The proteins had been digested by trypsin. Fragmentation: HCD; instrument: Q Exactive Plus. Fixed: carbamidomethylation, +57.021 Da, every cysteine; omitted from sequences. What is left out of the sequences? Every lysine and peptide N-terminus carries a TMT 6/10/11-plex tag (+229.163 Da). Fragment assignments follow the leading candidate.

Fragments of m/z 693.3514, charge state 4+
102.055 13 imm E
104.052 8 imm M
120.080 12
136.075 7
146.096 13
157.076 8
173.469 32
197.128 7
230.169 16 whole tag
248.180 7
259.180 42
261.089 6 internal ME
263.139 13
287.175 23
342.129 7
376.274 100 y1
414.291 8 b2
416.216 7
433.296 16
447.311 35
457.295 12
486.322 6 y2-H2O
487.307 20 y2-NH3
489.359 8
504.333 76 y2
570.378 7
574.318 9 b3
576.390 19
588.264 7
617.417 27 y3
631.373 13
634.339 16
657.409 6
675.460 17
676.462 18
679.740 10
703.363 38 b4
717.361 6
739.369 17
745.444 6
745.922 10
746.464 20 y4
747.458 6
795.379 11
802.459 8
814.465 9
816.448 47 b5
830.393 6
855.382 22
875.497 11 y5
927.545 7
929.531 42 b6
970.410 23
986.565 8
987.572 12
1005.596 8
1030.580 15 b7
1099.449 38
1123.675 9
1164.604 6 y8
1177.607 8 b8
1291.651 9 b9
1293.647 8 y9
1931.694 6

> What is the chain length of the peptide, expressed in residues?
Length: 19 residues.

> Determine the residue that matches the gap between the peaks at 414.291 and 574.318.
Subtraction gives 160.027, which matches the residue mass of cysteine (C) with carbamidomethylation (160.031).

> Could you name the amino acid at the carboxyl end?
Lysine (K).

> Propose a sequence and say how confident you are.
LACEILTM(ox)NWESAMEELQK (prob. 0.99)

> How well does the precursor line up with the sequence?
The calculated m/z equals 693.3521; accordingly, the error equals -1.0 ppm.

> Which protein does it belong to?
Eukaryotic translation initiation factor 3 subunit E (INT6, G0S383, Chaetomium thermophilum), residues 192 to 210.

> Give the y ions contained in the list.
y1, y2, y3, y4, y5, y8 and y9.